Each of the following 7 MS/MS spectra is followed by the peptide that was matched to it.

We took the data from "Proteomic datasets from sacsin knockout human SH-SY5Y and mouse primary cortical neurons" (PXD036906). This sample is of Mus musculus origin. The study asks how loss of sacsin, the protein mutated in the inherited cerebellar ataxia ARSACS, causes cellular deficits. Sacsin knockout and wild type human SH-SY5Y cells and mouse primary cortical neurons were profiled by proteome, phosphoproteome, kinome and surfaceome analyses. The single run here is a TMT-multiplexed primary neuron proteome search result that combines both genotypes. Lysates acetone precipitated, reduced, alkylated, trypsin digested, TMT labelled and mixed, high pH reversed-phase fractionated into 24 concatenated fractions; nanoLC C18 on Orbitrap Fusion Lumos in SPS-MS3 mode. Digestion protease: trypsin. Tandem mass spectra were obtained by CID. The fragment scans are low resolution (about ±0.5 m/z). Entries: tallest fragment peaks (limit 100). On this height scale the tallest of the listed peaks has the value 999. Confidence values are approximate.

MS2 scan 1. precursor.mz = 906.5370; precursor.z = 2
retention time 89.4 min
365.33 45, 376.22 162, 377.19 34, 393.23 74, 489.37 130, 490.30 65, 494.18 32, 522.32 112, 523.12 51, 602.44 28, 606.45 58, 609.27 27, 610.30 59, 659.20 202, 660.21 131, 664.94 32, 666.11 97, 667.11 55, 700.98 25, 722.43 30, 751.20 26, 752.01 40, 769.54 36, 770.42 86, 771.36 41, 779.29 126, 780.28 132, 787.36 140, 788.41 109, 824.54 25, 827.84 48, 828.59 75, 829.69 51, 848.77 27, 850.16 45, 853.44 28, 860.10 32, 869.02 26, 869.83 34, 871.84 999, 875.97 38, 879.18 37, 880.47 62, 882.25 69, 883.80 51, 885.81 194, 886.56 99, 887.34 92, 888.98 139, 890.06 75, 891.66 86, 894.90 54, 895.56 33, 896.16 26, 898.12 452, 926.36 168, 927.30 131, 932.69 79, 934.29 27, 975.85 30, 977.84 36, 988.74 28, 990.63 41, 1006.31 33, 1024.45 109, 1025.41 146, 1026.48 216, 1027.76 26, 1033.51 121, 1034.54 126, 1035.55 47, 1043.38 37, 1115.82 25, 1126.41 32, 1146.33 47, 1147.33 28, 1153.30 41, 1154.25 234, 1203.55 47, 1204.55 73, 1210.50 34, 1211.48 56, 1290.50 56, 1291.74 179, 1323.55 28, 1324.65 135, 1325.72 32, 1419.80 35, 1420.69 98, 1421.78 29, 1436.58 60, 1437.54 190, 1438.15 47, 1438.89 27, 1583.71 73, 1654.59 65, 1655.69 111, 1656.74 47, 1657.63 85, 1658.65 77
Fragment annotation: 659.20 = y4; 926.36 = b6; 376.22 = y1; 1025.41 = b7; 787.36 = y5; 489.37 = y2; 779.29 = b5; 1033.51 = y7; 522.32 = b2; 666.11 = b4; 770.42 = y5-NH3; 393.23 = b1; 1436.58 = b11; 667.11 = b4 13C; 523.12 = b2 13C; 1203.55 = y9; 771.36 = y5-NH3 13C; 377.19 = y1 13C; 1210.50 = b9; 494.18 = a2; 1323.55 = b10; 609.27 = b3
Proposed sequence: [+229.1629]-YESGLFVQGLLK[+229.1629]
Assignment confidence: near certain, 99%

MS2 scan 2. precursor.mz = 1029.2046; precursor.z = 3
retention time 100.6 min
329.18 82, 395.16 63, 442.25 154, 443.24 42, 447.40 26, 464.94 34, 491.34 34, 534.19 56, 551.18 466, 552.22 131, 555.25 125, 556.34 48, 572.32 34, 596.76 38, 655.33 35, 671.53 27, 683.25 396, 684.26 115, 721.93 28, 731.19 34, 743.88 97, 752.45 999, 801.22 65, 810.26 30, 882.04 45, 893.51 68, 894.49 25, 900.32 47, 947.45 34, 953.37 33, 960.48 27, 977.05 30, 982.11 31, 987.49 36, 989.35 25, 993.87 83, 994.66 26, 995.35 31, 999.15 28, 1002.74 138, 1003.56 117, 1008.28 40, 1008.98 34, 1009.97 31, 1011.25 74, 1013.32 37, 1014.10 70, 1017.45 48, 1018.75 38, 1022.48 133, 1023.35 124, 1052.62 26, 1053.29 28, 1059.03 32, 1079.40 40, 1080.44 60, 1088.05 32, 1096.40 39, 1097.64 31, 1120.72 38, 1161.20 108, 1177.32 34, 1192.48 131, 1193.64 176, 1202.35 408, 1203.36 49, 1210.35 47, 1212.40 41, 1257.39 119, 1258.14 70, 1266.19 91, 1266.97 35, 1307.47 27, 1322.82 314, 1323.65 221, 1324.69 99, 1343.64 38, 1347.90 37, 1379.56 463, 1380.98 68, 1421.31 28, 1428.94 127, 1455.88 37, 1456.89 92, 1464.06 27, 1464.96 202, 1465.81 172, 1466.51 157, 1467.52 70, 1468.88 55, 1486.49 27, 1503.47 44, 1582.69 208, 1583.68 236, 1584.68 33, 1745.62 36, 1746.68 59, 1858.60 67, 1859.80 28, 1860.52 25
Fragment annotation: 752.45 = y12++; 551.18 = y4; 1379.56 = y24++; 1202.35 = y21++; 683.25 = b4; 1322.82 = y23++; 1583.68 = b13 13C; 1582.69 = b13; 442.25 = b2; 1022.48 = b7; 552.22 = y4 13C; 1192.48 = b9; 555.25 = b3; 1257.39 = y22-NH3++ or y22-H2O++; 684.26 = b4 13C; 1161.20 = b19++; 1266.19 = y22++; 329.18 = b1; 893.51 = b6; 556.34 = b3 13C; 443.24 = b2 13C; 1096.40 = y9-NH3; 655.33 = a4; 947.45 = y16++; 894.49 = b6 13C
Proposed sequence: [+229.1629]-VILQPLEGIMGSDYINANYVDGYRR
Assignment confidence: near certain, 99%

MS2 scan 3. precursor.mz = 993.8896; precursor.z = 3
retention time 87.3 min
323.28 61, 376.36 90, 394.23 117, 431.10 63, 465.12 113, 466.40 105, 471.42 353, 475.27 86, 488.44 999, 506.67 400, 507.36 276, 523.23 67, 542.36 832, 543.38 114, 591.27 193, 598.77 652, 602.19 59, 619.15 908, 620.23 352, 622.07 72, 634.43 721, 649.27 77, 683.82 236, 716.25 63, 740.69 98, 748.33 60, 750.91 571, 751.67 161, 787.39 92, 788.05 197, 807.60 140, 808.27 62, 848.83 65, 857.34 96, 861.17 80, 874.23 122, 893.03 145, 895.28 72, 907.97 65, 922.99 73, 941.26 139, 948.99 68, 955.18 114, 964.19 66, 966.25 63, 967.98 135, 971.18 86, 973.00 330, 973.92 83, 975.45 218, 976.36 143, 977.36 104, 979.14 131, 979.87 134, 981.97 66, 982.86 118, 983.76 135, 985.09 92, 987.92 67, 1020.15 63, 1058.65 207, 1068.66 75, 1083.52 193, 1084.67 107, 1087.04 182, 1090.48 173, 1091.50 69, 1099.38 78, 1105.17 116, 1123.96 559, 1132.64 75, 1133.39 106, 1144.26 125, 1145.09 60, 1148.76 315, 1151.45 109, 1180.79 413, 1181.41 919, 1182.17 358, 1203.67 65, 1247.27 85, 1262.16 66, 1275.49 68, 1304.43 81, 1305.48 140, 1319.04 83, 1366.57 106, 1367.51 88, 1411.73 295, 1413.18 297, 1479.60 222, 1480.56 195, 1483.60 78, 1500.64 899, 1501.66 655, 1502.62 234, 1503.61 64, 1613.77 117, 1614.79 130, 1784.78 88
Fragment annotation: 488.44 = y6++; 1181.41 = y21++; 619.15 = b4; 1500.64 = y11; 542.36 = b10++; 634.43 = b12++; 1501.66 = y11 13C; 598.77 = b11++; 750.91 = y11++; 506.67 = b9++; 620.23 = b4 13C; 683.82 = b13++; 1479.60 = b14; 975.45 = y6; 1480.56 = b14 13C; 591.27 = a4; 1083.52 = b10; 1090.48 = y7; 976.36 = y6 13C; 807.60 = y12++; 941.26 = b8; 1614.79 = y12 13C; 874.23 = y5; 1613.77 = y12; 1084.67 = b10 13C; 1366.57 = b13; 740.69 = b14++; 857.34 = y5-NH3 or y13++; 376.36 = y1; 1367.51 = b13 13C; 1319.04 = y24++; 1304.43 = y9; 1483.60 = y11-NH3; 1132.64 = y20++; 1091.50 = y7 13C; 948.99 = y15++; 1275.49 = y23++; 987.92 = p-H2O+++; 1203.67 = y8; 431.10 = b2; 716.25 = b5; 1020.15 = y17++
Proposed sequence: [+229.1629]-NSGMPPGAAAIAVLPVTLDTPMNRK[+229.1629]
Assignment confidence: near certain, 99%

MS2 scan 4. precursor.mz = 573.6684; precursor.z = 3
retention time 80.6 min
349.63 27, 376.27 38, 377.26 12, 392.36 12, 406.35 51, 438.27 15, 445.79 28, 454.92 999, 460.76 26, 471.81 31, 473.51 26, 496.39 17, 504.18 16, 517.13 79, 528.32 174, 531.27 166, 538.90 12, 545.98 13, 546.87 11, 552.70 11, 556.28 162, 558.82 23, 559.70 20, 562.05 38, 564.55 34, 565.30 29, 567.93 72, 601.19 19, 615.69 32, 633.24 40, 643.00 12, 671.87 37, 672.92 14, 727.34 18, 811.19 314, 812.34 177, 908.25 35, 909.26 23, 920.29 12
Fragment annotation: 454.92 = y8++ or b6++; 811.19 = y7; 812.34 = y7 13C
Proposed sequence: [+229.1629]-ELEPLPPSPLELR
Assignment confidence: very likely, 85%

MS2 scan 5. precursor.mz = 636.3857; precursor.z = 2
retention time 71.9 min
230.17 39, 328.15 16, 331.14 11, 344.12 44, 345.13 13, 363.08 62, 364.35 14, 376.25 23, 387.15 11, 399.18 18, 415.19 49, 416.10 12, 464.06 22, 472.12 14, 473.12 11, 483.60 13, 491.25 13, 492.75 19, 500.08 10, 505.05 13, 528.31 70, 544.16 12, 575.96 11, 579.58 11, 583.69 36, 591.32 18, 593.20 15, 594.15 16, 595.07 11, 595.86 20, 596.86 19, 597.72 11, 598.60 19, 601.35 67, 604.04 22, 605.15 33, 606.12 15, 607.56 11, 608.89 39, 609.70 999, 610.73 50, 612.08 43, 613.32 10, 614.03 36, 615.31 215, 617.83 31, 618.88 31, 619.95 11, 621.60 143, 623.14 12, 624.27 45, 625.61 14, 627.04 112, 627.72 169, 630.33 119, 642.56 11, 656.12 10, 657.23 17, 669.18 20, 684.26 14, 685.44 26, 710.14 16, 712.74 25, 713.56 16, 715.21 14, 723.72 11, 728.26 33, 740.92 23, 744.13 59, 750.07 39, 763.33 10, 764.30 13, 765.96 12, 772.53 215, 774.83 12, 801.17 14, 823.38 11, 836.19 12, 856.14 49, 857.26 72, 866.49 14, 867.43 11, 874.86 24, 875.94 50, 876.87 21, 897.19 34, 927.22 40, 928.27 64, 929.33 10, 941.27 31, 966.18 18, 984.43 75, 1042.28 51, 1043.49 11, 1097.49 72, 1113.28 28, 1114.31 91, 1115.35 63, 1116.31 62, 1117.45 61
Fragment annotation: 615.31 = b4; 627.04 = p-H2O++; 984.43 = b8; 1097.49 = b9; 857.26 = y8; 528.31 = b3; 928.27 = y9; 415.19 = b2; 344.12 = b1; 728.26 = b5; 929.33 = y9 13C
Proposed sequence: [+229.1629]-NALSLQAGLR
Assignment confidence: near certain, 99%

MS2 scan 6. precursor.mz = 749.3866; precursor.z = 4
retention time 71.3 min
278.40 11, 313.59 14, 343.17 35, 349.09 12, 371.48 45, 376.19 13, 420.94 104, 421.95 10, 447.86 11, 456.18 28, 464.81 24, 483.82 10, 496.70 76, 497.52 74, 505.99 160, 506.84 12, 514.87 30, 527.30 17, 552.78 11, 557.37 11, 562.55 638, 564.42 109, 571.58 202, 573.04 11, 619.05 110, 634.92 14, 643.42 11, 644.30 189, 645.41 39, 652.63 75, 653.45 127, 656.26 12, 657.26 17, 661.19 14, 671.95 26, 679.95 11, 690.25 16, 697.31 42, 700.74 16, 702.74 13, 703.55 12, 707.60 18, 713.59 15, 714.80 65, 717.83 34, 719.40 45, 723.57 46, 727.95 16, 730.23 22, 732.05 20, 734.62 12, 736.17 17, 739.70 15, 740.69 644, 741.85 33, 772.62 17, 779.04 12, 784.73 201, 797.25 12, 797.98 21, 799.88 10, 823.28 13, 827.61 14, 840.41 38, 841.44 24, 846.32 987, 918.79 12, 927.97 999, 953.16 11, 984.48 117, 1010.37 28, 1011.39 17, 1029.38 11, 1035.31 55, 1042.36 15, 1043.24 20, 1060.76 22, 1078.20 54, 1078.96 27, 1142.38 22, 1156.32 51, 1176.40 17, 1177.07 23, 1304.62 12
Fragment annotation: 846.32 = y15++; 571.58 = b9++; 784.73 = y21+++; 644.30 = b4; 984.48 = y17++; 619.05 = y16+++; 564.42 = y15+++; 420.94 = b6++; 1078.20 = y19++; 645.41 = b4 13C; 840.41 = b6; 343.17 = y3-H2O; 841.44 = b6 13C
Proposed sequence: [+229.1629]-QQSAPVSTLYPSTSNLLTNHQHEGR
Assignment confidence: very likely, 90%

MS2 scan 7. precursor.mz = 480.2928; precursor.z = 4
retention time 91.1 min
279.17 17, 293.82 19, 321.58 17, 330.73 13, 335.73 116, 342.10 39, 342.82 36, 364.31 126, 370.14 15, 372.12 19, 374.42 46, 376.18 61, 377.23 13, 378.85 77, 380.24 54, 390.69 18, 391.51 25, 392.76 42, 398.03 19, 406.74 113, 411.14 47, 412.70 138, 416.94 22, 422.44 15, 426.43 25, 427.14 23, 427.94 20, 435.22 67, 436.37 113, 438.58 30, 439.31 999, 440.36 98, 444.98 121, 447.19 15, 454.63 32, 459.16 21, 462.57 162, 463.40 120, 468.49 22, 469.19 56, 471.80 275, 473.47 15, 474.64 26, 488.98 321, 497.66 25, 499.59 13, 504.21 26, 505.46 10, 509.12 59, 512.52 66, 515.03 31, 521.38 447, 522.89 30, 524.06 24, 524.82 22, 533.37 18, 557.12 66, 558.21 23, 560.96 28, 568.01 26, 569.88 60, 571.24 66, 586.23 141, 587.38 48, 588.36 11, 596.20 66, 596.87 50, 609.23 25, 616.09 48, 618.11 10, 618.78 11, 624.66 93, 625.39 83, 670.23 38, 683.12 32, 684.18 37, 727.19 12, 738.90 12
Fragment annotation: 439.31 = y6++; 521.38 = b10++; 488.98 = y2 or y7++; 471.80 = b9++; 462.57 = b9-H2O++; 586.23 = y3; 364.31 = b6++; 335.73 = b5++; 436.37 = b8++; 624.66 = y11++; 557.12 = b4; 376.18 = y1; 587.38 = y3 13C; 670.23 = b5; 558.21 = b4 13C; 377.23 = y1 13C
Proposed sequence: [+229.1629]-GNVGIGGSAVPPPPIK[+229.1629]
Assignment confidence: near certain, 99%